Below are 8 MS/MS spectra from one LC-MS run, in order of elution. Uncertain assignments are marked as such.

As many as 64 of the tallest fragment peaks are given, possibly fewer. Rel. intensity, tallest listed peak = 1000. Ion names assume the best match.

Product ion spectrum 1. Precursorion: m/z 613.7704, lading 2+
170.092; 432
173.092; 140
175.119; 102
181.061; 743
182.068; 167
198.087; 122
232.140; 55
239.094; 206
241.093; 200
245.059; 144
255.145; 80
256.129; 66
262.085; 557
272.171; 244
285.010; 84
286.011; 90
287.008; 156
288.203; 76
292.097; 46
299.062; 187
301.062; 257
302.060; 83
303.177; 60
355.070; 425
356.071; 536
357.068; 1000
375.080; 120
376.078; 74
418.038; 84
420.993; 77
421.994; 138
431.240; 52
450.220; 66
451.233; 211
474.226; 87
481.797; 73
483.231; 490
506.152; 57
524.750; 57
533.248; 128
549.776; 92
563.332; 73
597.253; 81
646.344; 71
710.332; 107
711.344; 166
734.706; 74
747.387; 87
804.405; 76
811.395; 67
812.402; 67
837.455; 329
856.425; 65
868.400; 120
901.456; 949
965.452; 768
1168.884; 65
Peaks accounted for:
965.452  y_9
262.085  b_2
483.231  y_9++
245.059  b_2-NH3
198.087  b_2-CH4SO
868.400  y_8
710.332  y_6
175.119  y_1
474.226  y_9-H2O++
597.253  y_5
256.129  internal PGT
232.140  y_2
Sequences that fit:
1. NM(ox)PGTIM(diox)AMGR (medium, 65%)
2. NM(ox)PGTIMAM(diox)GR (very low, 20%)
The fragments leave the site open.

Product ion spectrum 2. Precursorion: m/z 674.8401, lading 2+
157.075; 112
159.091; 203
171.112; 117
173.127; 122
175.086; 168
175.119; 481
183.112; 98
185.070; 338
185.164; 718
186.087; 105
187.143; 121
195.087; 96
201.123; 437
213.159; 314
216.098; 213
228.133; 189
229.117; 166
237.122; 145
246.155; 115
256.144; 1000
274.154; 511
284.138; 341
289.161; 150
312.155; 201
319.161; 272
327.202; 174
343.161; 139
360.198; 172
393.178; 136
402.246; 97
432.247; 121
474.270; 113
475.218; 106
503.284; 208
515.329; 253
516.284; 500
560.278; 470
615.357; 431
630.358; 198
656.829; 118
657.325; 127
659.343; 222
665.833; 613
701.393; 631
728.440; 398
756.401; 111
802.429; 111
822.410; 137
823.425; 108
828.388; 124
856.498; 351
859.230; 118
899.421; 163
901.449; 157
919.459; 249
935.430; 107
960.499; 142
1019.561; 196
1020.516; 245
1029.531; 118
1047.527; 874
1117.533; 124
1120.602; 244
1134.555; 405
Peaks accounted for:
1047.527  y_11
665.833  precursor-H2O++
274.154  a_2
284.138  b_2-H2O
319.161  y_3
216.098  internal GTG
503.284  y_5
159.091  imm. W
175.086  a_1
899.421  b_9-H2O
960.499  y_10
828.388  b_8-H2O
432.247  y_4
1029.531  y_11-H2O
802.429  y_8
Sequences that fit:
1. W(ox)VSGTGIEAIGDK (medium, 75%)

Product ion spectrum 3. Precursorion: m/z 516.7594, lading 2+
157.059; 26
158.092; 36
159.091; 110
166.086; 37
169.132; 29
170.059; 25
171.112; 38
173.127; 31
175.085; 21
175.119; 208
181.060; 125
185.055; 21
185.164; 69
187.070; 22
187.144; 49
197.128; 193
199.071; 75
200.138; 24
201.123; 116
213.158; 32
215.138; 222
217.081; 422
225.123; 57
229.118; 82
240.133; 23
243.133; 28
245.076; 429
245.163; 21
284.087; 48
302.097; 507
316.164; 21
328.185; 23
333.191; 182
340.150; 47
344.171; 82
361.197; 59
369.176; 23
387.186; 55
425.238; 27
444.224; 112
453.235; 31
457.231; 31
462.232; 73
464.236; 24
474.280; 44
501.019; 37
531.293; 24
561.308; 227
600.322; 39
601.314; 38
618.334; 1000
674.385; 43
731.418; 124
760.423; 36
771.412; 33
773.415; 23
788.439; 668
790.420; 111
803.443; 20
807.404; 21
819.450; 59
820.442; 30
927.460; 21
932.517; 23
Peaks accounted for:
618.334  y_5
788.439  y_7
302.097  b_3
245.076  b_2
217.081  a_2
561.308  y_4
175.119  y_1
731.418  y_6
201.123  internal SL
444.224  internal GSLW
159.091  imm. W
344.171  y_2-NH3
361.197  y_2
284.087  b_3-H2O
474.280  y_3
600.322  y_5-H2O
601.314  y_5-NH3
171.112  internal GL
158.092  y_1-NH3
771.412  y_7-NH3
173.127  internal SL-CO
187.070  internal EG
Sequences that fit:
1. DEGLGSLWR (medium, 75%)

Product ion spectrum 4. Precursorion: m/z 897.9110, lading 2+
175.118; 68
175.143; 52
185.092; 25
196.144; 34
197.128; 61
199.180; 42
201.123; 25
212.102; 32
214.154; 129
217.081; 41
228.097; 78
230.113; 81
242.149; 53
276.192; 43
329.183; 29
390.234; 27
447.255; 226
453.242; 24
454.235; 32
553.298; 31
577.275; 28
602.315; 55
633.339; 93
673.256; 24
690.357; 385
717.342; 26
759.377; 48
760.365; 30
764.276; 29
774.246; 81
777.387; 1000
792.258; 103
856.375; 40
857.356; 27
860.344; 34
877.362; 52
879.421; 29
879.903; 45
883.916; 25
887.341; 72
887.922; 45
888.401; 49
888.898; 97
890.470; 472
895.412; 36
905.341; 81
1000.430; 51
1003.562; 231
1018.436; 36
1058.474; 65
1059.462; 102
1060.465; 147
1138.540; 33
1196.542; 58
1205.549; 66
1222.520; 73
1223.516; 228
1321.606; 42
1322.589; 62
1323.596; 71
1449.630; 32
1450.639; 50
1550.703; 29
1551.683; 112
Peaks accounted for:
175.118  y_1
1205.549  y_9
1058.474  y_8
217.081  b_2
895.412  y_7
Sequences that fit:
1. TDKDQFYEEVTFDR isolated at M+2 (low, 60%)

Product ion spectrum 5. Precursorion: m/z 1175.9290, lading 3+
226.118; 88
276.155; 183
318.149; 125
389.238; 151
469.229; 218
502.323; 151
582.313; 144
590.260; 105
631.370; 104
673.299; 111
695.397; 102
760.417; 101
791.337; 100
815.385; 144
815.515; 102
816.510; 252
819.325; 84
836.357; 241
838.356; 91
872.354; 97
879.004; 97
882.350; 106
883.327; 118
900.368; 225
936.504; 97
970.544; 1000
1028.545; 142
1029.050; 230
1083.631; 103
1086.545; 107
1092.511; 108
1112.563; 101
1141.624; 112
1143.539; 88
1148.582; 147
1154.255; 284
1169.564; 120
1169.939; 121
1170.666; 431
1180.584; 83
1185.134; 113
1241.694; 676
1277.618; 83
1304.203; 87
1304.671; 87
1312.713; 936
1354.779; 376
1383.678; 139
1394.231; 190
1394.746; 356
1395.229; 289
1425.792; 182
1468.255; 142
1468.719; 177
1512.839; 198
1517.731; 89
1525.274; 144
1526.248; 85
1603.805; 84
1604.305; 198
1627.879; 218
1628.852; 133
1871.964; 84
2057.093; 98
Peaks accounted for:
1604.305  y_30++ isotope
276.155  y_2
389.238  y_3
502.323  y_4
318.149  b_3
1169.564  precursor-NH3+++
1185.134  y_22++
590.260  b_6
631.370  y_5
1603.805  y_30++
Sequences that fit:
1. LGM(ox)GTNMYPSSALLGQTKDESISALPVDELIEK isolated at M+2 (low, 55%)

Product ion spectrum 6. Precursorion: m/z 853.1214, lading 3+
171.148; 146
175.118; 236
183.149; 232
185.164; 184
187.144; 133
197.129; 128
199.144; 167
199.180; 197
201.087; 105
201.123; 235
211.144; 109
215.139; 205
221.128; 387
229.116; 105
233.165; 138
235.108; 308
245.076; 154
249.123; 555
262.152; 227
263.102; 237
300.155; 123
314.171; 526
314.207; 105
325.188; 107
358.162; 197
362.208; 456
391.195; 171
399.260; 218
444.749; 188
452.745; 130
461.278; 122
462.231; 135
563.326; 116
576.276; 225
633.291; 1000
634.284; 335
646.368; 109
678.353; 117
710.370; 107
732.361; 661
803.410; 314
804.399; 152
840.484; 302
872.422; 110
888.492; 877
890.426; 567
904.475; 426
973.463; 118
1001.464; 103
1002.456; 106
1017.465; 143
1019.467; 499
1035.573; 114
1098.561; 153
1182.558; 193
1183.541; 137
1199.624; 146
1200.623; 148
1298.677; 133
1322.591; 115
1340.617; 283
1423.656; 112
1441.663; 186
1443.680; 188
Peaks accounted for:
888.492  y_8
314.171  b_3
201.123  y_2-NH3
1443.680  b_13
444.749  y_8++
199.144  b_2
1200.623  b_11 isotope
171.148  a_2
1199.624  b_11
973.463  b_9
678.353  y_6
872.422  b_8
Sequences that fit:
1. VVDIPNSM(ox)TILDELLPISLEMAK (medium, 70%)

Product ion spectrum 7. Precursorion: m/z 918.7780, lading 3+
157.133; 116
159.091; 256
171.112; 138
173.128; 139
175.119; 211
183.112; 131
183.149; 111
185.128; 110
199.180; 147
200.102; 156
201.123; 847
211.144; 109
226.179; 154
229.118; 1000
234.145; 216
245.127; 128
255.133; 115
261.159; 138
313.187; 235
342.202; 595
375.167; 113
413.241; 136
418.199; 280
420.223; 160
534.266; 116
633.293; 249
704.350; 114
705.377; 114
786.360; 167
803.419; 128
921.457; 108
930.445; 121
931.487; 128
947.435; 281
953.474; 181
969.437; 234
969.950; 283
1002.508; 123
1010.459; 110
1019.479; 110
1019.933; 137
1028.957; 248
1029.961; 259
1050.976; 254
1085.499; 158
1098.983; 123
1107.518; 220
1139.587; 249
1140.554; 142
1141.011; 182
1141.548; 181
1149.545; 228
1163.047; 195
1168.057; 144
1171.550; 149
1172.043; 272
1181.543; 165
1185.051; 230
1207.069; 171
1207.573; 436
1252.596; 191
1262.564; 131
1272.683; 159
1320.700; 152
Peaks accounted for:
229.118  b_2
201.123  a_2
342.202  b_3
1207.573  y_21++ isotope
1172.043  y_20++ isotope
159.091  imm. W
1050.976  y_18++
1139.587  y_9
313.187  internal LAQ
969.437  y_17++
1107.518  y_19++
234.145  y_2
1207.069  y_21++
420.223  y_3
1171.550  y_20++
413.241  b_4
534.266  y_4
Sequences that fit:
1. DLLAQLYPSFAEGATPFFTLNWSK with a potassium ion in place of a proton (+37.956 Da); the site is not settled (low, 40%)

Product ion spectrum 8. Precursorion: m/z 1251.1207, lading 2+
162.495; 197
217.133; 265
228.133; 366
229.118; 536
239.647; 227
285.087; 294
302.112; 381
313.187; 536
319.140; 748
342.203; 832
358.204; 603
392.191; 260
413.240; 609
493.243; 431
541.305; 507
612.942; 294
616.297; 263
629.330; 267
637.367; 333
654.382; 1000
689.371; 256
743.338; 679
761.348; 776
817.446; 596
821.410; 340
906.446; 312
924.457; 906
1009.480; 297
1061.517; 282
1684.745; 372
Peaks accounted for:
654.382  b_6
924.457  y_7
342.203  b_3
319.140  y_2
413.240  b_4
817.446  b_7
229.118  b_2
313.187  internal LAQ
493.243  internal TPFF
302.112  y_2-NH3
228.133  internal LN
906.446  y_7-H2O
Sequences that fit:
1. DLLAQLYPSFAEGATPFFTLNW (fairly high, 90%)

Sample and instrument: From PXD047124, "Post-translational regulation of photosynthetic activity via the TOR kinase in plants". Source species: Nicotiana benthamiana. The sample: material: leaf; treatment: biotin labelling; time: 2 h; extract: streptavidin enrichment of biotinylated proteins. The digestion used trypsin. How were the spectra acquired? On Q Exactive, using HCD.